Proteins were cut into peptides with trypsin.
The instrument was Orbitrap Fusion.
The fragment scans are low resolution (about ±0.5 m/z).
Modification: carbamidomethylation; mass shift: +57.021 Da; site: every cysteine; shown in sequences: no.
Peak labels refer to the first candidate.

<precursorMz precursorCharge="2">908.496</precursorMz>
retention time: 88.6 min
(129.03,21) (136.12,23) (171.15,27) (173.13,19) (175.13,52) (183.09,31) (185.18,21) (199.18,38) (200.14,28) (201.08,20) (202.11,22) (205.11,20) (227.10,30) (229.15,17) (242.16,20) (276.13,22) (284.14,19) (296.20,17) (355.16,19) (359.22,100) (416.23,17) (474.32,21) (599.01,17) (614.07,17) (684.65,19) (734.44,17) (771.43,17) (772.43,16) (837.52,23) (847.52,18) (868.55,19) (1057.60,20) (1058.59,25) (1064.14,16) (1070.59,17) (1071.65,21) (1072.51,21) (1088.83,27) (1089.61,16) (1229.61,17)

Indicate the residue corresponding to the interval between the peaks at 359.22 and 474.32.
The residue mass of aspartate (D) is 115.03, which matches the gap of 115.10.

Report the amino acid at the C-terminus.
Arginine (R)

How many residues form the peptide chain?
The peptide is 16 residues long.

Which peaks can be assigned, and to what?
175.13,y1 +R
359.22,y3 +PS
474.32,y4 +D
734.44,y6 +FL
847.52,y7 +L
1088.83,y9 +LK
227.10,b2 +LI
1229.61,b11
1070.59,y9-H2O
1071.65,y9-NH3
199.18,a2

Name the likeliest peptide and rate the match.
LIAEDGELKLFLDPSR, almost certain, 99%

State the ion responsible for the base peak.
The annotation at m/z 359.22 is y3, which stands for the last 3 residues (PSR), charge 1+.

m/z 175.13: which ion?
At m/z 175.13: y1, corresponding to the last residue (R), charge 1+.